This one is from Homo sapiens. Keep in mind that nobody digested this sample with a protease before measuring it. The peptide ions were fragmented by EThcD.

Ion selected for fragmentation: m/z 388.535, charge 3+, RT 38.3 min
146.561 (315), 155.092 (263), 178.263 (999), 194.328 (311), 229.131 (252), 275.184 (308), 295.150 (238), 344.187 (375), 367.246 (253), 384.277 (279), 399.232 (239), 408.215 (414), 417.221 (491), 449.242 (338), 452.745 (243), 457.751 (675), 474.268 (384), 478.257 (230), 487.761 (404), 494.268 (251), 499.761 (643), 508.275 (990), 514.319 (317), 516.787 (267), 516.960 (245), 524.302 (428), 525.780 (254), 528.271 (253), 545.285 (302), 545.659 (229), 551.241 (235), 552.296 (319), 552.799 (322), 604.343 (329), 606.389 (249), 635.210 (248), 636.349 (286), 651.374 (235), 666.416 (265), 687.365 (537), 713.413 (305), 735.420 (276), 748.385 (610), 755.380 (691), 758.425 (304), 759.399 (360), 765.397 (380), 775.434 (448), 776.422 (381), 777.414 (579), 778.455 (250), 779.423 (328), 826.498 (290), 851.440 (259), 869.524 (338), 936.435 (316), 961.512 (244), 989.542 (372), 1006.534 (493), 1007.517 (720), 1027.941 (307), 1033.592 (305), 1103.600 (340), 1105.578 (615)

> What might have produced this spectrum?
#1 DQRNRQVTF (firm, 99%)

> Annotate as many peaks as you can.
c5++	344.187
c6++	408.215
c3	417.221
b7++	449.242
z7++	452.745
c7++	457.751
y4	494.268
b8++	499.761
c8++	508.275
c5	687.365
z6	748.385